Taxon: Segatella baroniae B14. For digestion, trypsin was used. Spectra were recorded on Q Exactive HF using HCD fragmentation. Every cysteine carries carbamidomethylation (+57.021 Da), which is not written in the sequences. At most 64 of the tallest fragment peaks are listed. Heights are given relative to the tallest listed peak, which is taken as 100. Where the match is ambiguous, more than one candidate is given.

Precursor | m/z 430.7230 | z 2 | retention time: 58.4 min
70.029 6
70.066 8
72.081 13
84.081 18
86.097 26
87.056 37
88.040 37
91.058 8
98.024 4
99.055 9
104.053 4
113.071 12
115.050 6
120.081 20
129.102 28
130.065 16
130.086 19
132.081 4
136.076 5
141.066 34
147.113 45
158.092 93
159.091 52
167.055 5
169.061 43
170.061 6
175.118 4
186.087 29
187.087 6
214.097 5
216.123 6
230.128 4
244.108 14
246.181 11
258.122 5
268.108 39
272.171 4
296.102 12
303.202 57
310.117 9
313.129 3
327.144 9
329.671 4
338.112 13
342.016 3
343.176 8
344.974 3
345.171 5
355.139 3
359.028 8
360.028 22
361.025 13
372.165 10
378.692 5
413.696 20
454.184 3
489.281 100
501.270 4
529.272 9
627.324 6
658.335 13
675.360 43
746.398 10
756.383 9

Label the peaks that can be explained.
147.113 is y1 +K; 246.181 is y2 +V; 303.202 is y3 +G; 489.281 is y4 +W; 675.360 is y5 +W; 746.398 is y6 +A; 186.087 is b2 +NA; 372.165 is b3 +W; 129.102 is y1-H2O; 130.086 is y1-NH3; 658.335 is y5-NH3; 329.671 is y5-NH3²⁺; 169.061 is b2-NH3; 355.139 is b3-NH3; 87.056 is a1; 158.092 is a2; 230.128 is internal AW-CO; 244.108 is internal WG; 258.122 is internal AW; 343.176 is internal WGV; 72.081 is imm. V; 84.081 is imm. K-NH3; 159.091 is imm. W

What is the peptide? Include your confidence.
NAWWGVK
Match probability: 99%
Alternatives: -

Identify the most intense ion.
The signal at m/z 489.281 corresponds to y4, namely the last 4 residues (WGVK), charge 1+.

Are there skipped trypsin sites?
No site was missed.

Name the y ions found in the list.
y1, y2, y3, y4, y5 and y6.